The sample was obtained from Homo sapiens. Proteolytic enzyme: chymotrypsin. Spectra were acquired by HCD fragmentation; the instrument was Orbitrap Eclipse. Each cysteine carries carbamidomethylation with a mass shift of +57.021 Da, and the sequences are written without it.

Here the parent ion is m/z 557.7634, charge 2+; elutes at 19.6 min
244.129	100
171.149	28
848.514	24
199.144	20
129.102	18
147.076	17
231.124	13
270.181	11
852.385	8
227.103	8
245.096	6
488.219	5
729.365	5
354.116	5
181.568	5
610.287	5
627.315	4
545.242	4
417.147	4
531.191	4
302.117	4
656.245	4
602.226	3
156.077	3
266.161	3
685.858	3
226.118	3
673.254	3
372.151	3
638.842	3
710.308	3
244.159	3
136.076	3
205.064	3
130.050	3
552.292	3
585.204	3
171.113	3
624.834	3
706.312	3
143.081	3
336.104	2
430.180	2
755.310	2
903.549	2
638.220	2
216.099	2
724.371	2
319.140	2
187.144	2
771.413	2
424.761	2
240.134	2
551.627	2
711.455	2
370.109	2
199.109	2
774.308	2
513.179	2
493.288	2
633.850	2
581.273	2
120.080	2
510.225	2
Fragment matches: 147.076 is y(1), 244.129 is y(2), 488.219 is y(4), 545.242 is y(5), 774.308 is y(7), 199.144 is b(2), 270.181 is b(3), 627.315 is b(7), 724.371 is b(8), 130.050 is y(1)-NH3, 226.118 is y(2)-H2O, 227.103 is y(2)-NH3, 710.308 is y(7)-CH4SO, 852.385 is y(9)-CH4SO, 610.287 is b(7)-NH3, 171.149 is a(2), 143.081 is AA internal, 171.113 is VA internal, 245.096 is PM(+15.99) internal, 302.117 is GPM(+15.99) internal, 372.151 is AAND internal, 417.147 is DGPM(+15.99) internal
Proposed peptide: VVAANDGPM(+15.99)PQ
Est. probability: 0.85
Alternative assignments: VVAANDGP(+15.99)MPQ [0.15]
Modifications: oxidation on M9; Elemental formula: C46H75N13O17S; Error: -0.2 ppm; Protein match: Elongation factor Tu, mitochondrial (TUFM, P49411); Location: 153-163; Observed mass: 1113.512 Da; Peptide ends: one end was not made by the enzyme; Stretches of unproven order: N5-D6